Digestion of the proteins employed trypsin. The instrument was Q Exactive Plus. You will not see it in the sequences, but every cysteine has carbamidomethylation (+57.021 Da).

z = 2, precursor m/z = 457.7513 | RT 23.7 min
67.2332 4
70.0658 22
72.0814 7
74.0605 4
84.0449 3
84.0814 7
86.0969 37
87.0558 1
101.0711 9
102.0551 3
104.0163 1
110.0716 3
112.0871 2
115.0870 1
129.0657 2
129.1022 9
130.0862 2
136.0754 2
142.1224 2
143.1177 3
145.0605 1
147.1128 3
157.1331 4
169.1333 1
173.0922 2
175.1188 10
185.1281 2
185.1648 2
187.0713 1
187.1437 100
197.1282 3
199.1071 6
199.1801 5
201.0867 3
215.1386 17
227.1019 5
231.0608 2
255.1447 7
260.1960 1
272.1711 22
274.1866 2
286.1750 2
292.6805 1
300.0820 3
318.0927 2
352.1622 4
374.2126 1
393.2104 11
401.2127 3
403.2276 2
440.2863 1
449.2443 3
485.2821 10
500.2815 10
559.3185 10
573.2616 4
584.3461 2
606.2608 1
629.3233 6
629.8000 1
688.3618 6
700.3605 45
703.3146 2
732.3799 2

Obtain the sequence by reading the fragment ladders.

The 2+ precursor ion, m/z 457.7513, has neutral mass 913.488 Da.

y ions read from the C-terminal end; the starting point is water plus a proton (19.018):
y1 175.1188: +156.1010 = R
y2 272.1711: +97.0523 = P
y3 401.2127: +129.0416 = E
y4 500.2815: +99.0688 = V
y5 629.3233: +129.0418 = E
y6 700.3605: +71.0372 = A
From the final y ion to the whole peptide (MH+): 214.13 = perhaps L/I + T (order unknown)

Stepping through the b ions from the N-terminus, beginning from a proton (1.007):
b2 215.1386: +214.1313 = perhaps L/I + T (order unknown)
b3 286.1750: +71.0364 = A

These singly charged ions give only part of the sequence: [214.1313]AEVEPR.

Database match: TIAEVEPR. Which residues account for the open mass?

214.1313 Da is TI, whose residues add up to 214.132.
Peptide mass: 913.487 Da (calculated).

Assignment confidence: 99%
Explained peaks: a2 at 187.1437, y6 at 700.3605, imm L/I at 86.0969, y2 at 272.1711, imm P at 70.0658, b2 at 215.1386, y4 at 500.2815, y1 at 175.1188, imm V at 72.0814, y2-NH3 at 255.1447, y5 at 629.3233, internal EP-CO at 199.1071, internal EP at 227.1019, internal IA-CO at 157.1331, a1 at 74.0605, imm E at 102.0551, imm E-H2O at 84.0449, internal AE at 201.0867, y3 at 401.2127, b2-H2O at 197.1282, b3 at 286.1750, internal AE-CO at 173.0922, internal IA at 185.1281, imm R-NH3 at 112.0871